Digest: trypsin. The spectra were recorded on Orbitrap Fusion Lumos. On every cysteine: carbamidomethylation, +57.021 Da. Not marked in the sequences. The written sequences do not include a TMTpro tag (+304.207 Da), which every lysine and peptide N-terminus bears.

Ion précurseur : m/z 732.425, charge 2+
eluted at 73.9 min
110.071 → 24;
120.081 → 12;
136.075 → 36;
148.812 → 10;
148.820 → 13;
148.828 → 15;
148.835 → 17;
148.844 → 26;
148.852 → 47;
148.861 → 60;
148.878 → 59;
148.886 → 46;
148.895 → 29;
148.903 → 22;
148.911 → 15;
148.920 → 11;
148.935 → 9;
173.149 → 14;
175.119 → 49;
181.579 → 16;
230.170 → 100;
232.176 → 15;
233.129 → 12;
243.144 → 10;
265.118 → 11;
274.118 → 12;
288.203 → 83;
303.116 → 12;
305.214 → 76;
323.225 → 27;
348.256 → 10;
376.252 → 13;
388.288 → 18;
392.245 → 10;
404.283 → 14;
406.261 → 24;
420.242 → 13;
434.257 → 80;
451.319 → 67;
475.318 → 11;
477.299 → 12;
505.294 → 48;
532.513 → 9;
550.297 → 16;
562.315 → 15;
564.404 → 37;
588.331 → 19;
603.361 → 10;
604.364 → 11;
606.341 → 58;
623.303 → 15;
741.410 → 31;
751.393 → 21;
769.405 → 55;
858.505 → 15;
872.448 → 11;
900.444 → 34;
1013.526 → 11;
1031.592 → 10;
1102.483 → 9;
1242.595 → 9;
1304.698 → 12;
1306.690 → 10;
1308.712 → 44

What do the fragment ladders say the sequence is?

The precursor, m/z 732.425 with charge state 2+, has neutral mass 1462.835 Da.

y ladder, starting at 19.018 for water plus a proton, read from the C-terminus:
y1 451.319: +432.301 = K(+304.21)
y2 564.404: +113.085 = L/I
y4 858.505: +294.101 = a mass that would fit F + M(+15.99), or M + Y
MH+ - last y ion: 605.34 = a gap that this step does not resolve

From the N-terminus, the b series, with one proton (1.007) as its origin:
b1 434.257: +433.250 = E with the terminal +304.21
b2 505.294: +71.037 = A
b3 606.341: +101.047 = T
b4 769.405: +163.064 = Y
b5 900.444: +131.039 = M
b6 1013.526: +113.082 = L/I
Gap from the last b ion to MH+ - H2O: 432.31 = K(+304.21)

Record: peptide EATYMLK, matched; mass 1462.835 Da, calculated. Caveat: nothing in these steps tells L from I.

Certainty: confident, 99%
Marked peaks:
y1 +K: 451.319
y2 +L: 564.404
y4 +YM: 858.505
b1 +E: 434.257
b2 +A: 505.294
b3 +T: 606.341
b4 +Y: 769.405
b5 +M: 900.444
b6 +L: 1013.526
b3-H2O: 588.331
b4-H2O: 751.393
a1: 406.261
a2: 477.299
a4: 741.410
a5: 872.448
Imm-Y: 136.075
tag ion: 305.214